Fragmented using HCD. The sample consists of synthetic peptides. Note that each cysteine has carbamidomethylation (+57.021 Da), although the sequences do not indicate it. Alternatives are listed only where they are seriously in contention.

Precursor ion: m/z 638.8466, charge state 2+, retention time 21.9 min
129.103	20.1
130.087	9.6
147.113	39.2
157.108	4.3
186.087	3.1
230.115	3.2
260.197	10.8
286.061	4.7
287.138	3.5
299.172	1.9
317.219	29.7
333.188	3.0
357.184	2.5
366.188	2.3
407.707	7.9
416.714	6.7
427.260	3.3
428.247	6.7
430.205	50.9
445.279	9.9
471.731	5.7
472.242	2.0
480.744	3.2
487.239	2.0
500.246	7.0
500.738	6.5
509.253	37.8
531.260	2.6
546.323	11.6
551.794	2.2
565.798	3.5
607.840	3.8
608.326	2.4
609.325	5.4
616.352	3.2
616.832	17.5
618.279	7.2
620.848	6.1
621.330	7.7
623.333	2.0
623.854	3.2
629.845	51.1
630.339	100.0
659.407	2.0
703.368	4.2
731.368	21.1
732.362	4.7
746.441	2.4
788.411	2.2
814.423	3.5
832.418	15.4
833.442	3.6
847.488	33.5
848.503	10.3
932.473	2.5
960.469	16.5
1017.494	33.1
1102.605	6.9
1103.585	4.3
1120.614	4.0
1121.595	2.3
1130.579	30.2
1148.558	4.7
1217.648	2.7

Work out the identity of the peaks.
129.103 -> y1-H2O, 130.087 -> y1-NH3, 147.113 -> y1, 186.087 -> int. QG, 230.115 -> int. TQ, 260.197 -> y2, 299.172 -> int. QGL, 317.219 -> y3, 357.184 -> b7-H2O(2+), 366.188 -> b7(2+), 407.707 -> b8-H2O(2+), 416.714 -> b8(2+), 428.247 -> y4-NH3, 430.205 -> b4, 445.279 -> y4, 471.731 -> b9-H2O(2+), 480.744 -> b9(2+), 500.246 -> b10-H2O(2+), 500.738 -> b10-NH3(2+), 509.253 -> b10(2+), 531.260 -> b5, 546.323 -> y5, 551.794 -> y11-H2O(2+), 565.798 -> b11(2+), 618.279 -> b6, 629.845 -> precursor-H2O(2+), 630.339 -> precursor-NH3(2+), 659.407 -> y6, 731.368 -> b7, 746.441 -> y7, 832.418 -> b8, 847.488 -> y8, 960.469 -> b9, 1017.494 -> b10, 1130.579 -> b11

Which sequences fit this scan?
RASDTSLTQGLK (0.99)

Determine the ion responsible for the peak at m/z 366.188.
The signal at m/z 366.188 corresponds to b7(2+), namely the first 7 residues (RASDTSL), charge 2+.

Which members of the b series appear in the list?
b4, b5, b6, b7, b8, b9, b10 and b11.

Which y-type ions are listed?
y1, y2, y3, y4, y5, y6, y7 and y8.